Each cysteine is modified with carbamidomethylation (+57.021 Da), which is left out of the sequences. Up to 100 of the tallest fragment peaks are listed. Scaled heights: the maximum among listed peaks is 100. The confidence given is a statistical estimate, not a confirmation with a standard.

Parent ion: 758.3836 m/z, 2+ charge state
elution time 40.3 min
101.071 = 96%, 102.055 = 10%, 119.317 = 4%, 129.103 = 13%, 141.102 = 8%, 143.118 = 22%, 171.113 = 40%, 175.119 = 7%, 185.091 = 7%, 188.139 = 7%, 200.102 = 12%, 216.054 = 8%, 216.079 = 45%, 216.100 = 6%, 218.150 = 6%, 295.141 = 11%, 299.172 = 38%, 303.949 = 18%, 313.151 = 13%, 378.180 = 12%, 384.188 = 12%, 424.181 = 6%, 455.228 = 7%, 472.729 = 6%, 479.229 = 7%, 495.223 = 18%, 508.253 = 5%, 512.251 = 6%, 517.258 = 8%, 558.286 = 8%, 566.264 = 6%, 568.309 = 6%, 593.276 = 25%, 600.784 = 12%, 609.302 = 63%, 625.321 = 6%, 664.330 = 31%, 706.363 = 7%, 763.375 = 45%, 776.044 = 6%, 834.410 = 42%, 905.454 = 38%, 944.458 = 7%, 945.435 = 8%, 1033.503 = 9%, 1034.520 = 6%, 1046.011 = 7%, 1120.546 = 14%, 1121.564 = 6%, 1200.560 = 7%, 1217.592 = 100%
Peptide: VAQPSQAAGINTCAK
Chance of being right: 99%
Monoisotopic mass: 1514.7511 Da; Mass error: +1.0 ppm; Backbone bonds with an ion: 12 of 14; From protein: Uncharacterized protein (Fgd4, Q8BMP1); Position in protein: 43-57; Organism: Mus musculus; Precursor neutral mass: 1514.753 Da
Marked peaks:
101.071,immonium Q
129.103,y1-H2O
143.118,a2
171.113,b2
185.091,internal-PS
200.102,internal-AQ
216.100,internal-SQ
218.150,y2
295.141,internal-QPS-H2O
299.172,b3
313.151,internal-QPS
378.180,y3
384.188,internal-AQPS
455.228,internal-PSQAA
479.229,y4
508.253,y10-H2O++
517.258,y10++
593.276,y5
600.784,y12-NH3++
609.302,y12++
706.363,y6
763.375,y7
834.410,y8
905.454,y9
1033.503,y10
1120.546,y11
1121.564,b12-NH3
1200.560,y12-NH3
1217.592,y12

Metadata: Species of origin: Mus musculus. The digesting enzyme was trypsin. Mass spectrometer: Q Exactive HF-X. Fragmentation method: HCD.